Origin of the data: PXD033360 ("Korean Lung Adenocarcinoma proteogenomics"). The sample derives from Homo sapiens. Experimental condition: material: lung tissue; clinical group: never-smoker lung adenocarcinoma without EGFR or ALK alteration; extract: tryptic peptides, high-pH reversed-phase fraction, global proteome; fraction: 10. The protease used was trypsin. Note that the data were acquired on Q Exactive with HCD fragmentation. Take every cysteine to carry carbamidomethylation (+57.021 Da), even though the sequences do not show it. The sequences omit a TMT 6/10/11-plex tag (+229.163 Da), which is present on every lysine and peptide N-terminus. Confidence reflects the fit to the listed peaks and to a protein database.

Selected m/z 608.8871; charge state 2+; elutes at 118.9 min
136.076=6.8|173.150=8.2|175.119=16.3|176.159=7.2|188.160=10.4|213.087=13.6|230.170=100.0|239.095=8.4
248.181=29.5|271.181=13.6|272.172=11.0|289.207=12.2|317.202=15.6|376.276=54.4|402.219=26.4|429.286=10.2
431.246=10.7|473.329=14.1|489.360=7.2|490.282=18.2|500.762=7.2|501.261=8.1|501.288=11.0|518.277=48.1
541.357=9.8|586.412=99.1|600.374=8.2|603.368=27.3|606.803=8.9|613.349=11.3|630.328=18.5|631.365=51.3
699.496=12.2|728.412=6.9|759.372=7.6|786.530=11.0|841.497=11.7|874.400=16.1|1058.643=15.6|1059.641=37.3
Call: SNSLPIK
Chance of being right: 99%
Lower-ranked matches: none close
Modified residues: only the fixed ones
Elemental formula: C49[13C]8H99N11[15N]2O15
Calculated mass: 1215.7593 Da
Error: +0.3 ppm
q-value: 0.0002
Protein's organism: Homo sapiens
Observed mass: 1215.760 Da
Residues the ladder does not order: none
Marked peaks: cleaved tag at 230.170; a1 at 289.207; b1 at 317.202; y1 at 376.276; b2 at 431.246; y2 at 489.360; a3 at 490.282; b3 at 518.277; y3 at 586.412; precursor-NH3 2+ at 600.374; a4 at 603.368; b4-H2O at 613.349; b4 at 631.365; y4 at 699.496; b5 at 728.412; y5 at 786.530; b6 at 841.497